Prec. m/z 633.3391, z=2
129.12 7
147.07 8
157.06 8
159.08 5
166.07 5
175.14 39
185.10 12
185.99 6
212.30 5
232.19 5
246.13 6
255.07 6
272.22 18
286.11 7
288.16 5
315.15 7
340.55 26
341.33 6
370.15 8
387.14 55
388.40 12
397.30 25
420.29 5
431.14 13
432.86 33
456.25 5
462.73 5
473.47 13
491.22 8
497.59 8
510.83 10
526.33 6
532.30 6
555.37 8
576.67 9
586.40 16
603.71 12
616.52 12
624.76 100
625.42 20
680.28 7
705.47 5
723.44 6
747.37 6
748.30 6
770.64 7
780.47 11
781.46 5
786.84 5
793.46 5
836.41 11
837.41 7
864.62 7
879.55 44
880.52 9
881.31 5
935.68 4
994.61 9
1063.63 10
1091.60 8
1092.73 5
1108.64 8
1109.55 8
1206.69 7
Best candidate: RDDVGHLAVGAR
Reliability: confident, 99%
PTMs: none | Calculated monoisotopic mass: 1264.6636 Da | Share of listed intensity explained: 65% | Organism: Mycolicibacterium smegmatis
Peaks accounted for:
mz,ion
175.14,y1
246.13,y2
586.40,y6
723.44,y7
780.47,y8
879.55,y9
994.61,y10
1109.55,y11
555.37,y11 2+
272.22,b2
387.14,b3
680.28,b6
793.46,b7
397.30,b7 2+
432.86,b8 2+
510.83,b10 2+
157.06,y1-H2O
286.11,y3-NH3
456.25,y5-NH3
705.47,y7-H2O
255.07,b2-NH3
370.15,b3-NH3
526.33,b5-NH3
388.40,b7-H2O 2+
129.12,a1
1063.63,a11
473.47,y5 or b9-H2O 2+
624.76,precursor-H2O 2+
781.46,y8 isotope
880.52,y9 isotope

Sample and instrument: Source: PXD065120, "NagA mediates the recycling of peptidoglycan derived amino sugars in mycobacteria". Source species: Mycolicibacterium smegmatis. Conditions of this sample: material: whole cells; medium: Middlebrook 7H9; time: mid-exponential phase (OD600 0.8); genotype: wild type. Cleaved with trypsin. Analysis was carried out on Orbitrap Fusion. Low-resolution MS/MS; allow 0.5 m/z on fragment masses.